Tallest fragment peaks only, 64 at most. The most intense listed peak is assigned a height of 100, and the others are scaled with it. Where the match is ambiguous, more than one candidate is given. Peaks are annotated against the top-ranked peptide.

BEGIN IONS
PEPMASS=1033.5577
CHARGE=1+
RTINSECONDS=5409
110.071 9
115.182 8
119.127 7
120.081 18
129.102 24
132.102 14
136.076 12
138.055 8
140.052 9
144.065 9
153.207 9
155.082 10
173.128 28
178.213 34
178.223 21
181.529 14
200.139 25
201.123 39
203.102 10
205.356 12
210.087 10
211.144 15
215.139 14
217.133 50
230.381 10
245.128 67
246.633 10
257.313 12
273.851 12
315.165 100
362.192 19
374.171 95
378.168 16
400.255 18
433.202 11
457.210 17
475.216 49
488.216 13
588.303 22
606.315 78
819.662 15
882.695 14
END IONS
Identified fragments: immonium F (120.08) | y1 (132.10) | a2 (173.13) | b2 (201.12) | y2-H2O (215.14) | b3 (315.17) | y3 (362.19) | int PFE (374.17) | int FET (378.17) | int PFET (475.22) | y5-H2O (588.30) | y5 (606.32)
Candidates:
* SLNIPFETL, probability 98%
PTMs: none | Chemical formula: C48H76N10O15 | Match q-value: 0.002 | Protein match: Adenylate kinase 4, mitochondrial (AK4, P27144) | Order taken from the database: S1-L2, P5-F6, E7-T8

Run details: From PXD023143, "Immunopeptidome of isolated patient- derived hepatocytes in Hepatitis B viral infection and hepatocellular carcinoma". Organism(s): Homo sapiens. Sample conditions: extract: HLA-I bound peptides (immunoprecipitation). Enzyme: none (no digestion step). These are HCD spectra acquired on Orbitrap Fusion Lumos.